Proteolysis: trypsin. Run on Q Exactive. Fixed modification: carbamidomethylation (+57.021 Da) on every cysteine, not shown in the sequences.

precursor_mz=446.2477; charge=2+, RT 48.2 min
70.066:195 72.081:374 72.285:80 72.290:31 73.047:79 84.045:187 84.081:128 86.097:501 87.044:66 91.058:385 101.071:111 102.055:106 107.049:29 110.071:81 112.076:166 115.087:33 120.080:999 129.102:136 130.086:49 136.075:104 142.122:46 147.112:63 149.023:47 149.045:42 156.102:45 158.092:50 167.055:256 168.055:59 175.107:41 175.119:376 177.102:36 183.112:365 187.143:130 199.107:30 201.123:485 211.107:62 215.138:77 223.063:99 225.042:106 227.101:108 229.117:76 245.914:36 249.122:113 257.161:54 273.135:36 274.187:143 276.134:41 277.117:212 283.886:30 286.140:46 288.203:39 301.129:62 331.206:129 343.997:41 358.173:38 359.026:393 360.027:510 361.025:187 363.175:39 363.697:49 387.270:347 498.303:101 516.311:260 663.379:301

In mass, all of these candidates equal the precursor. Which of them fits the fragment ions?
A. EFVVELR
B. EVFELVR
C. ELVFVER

B
The counts of b and y ions that match are 4 for A, 6 for B and 1 for C.

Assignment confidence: very strong
Fragment ions: 72.081 is imm V, 84.045 is imm E-H2O, 86.097 is imm L/I, 102.055 is a1, 120.080 is imm F, 158.092 is y1-NH3, 175.119 is y1, 201.123 is a2, 211.107 is b2-H2O, 229.117 is b2, 249.122 is internal FE-CO, 257.161 is y2-NH3, 274.187 is y2, 277.117 is internal FE, 358.173 is b3-H2O, 387.270 is y3, 498.303 is y4-H2O, 516.311 is y4, 663.379 is y5